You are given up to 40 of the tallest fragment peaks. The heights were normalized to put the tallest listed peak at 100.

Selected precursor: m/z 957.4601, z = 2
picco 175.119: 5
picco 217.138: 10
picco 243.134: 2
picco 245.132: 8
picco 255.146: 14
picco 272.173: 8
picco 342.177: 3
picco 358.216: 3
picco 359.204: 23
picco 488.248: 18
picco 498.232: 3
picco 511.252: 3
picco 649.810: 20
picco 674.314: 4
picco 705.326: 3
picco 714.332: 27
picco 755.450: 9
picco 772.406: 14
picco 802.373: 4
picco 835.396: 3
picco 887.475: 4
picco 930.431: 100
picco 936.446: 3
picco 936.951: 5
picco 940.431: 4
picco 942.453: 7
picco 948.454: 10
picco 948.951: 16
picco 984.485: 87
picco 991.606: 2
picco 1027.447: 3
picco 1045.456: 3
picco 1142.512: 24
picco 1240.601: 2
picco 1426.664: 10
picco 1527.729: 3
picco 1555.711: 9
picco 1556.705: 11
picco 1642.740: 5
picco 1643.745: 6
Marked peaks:
* 175.119 = y(1)
* 217.138 = a(2)
* 243.134 = internal-LE
* 245.132 = b(2)
* 255.146 = y(2)-NH3
* 272.173 = y(2)
* 342.177 = y(3)-NH3
* 358.216 = b(3)
* 359.204 = y(3)
* 488.248 = y(4)
* 498.232 = internal-ERPD
* 649.810 = y(13)++
* 674.314 = y(6)
* 705.326 = b(14)-NH3++
* 714.332 = y(14)++
* 772.406 = b(6)
* 802.373 = y(8)
* 835.396 = y(16)++
* 930.431 = y(10)
* 948.454 = precursor-H2O++
* 948.951 = precursor-NH3++
* 984.485 = b(8)
* 1027.447 = y(11)-H2O
* 1045.456 = y(11)
* 1142.512 = y(12)
* 1240.601 = b(12)
* 1426.664 = b(14)
* 1555.711 = b(15)
* 1556.705 = y(15)
* 1642.740 = b(16)
* 1643.745 = b(16) iso1
Proposed peptide: MILEERPDGAGAGEESPR (confident, 99%)
Mods: none
Molecular formula: C78H128N24O30S
Calculated mass: 1912.8949 Da
Error: +5.6 ppm
Organism: Homo sapiens
Residues whose order the peaks leave open: M1-I2, G9-A10, G11-A12, G13-E14

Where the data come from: Species of origin: Homo sapiens. Digestion was done with trypsin. Acquired with HCD fragmentation.